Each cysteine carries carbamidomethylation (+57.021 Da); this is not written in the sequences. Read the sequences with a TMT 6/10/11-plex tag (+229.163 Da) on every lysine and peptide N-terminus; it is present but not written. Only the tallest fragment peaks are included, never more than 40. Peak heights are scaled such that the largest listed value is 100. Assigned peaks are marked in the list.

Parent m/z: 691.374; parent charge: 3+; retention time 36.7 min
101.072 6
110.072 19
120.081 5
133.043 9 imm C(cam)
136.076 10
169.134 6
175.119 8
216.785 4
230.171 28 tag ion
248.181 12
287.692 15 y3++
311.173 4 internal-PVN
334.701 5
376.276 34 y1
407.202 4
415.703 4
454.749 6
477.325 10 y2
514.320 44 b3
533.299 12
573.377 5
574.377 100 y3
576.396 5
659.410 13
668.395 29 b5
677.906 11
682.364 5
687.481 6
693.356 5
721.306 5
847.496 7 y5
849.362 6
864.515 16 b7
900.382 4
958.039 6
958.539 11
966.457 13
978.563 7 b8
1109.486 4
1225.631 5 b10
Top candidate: GLNPGPVNSCCIPTK (firm)
Modified residues: only the fixed ones; Theoretical neutral mass: 2071.0960 Da; Share of listed intensity explained: 61%; Source protein: Inhibin beta B chain (Inhbb, P17491); Position in protein: 366-380; Taxon: Rattus norvegicus; Order taken from the database: G1-N3, P4-G5, P6-V7, S9-C10, C11-I12
Likely also present: NWYTGDPYQMYHDR, 3+, precursor 692.31. Ions: 175.119 y1 | 693.356 b3 | 721.306 y5 | 966.457 b6 | 1109.486 y8

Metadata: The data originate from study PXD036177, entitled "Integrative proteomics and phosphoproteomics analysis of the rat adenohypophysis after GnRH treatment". The origin of the sample is Rattus norvegicus. Sample conditions: material: adenohypophysis; multiplexed conditions: negative control and GnRH (gonadorelin) treated. Digestion: trypsin. The measurements used Q Exactive HF as the mass spectrometer and HCD for fragmentation.